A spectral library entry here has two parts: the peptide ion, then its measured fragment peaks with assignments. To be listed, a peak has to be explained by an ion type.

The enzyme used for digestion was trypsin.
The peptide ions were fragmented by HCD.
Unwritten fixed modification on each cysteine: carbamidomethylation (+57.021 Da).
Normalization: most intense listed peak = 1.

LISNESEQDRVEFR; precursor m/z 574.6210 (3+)
175.120 0.14 y1
199.181 0.59 a2
227.175 0.14 b2
244.092 0.11 int NE
322.189 0.13 y2
353.704 0.11 y5²⁺
583.279 0.11 y9²⁺
704.835 0.12 y11²⁺
705.340 0.16 y11²⁺+i
739.334 0.13 y12-H2O²⁺
748.341 1.00 y12²⁺
804.891 0.18 y13²⁺
Posterior probability: 99%

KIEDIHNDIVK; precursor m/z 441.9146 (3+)
147.113 1.00 y1
246.181 0.20 y2
358.164 0.22 int IED
363.202 0.25 y6²⁺
436.238 0.19 precursor-NH3³⁺
469.231 0.16 b4-NH3
474.296 0.17 y4
474.724 0.42 b8-NH3²⁺
483.240 0.45 b8²⁺
541.774 0.16 y9²⁺
588.334 0.27 y5
598.325 0.17 y10²⁺
725.390 0.19 y6
Posterior probability: 99%

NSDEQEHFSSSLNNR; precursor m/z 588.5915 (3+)
174.088 0.41 a2
175.120 0.40 y1
202.082 0.33 b2
258.110 0.20 int EQ
403.207 0.28 y3
531.262 0.25 y9²⁺
690.356 0.29 y6
715.335 0.38 y12-H2O²⁺
777.388 1.00 y7
781.848 0.55 y13²⁺
924.454 0.79 y8
1061.517 0.29 y9
Posterior probability: 99%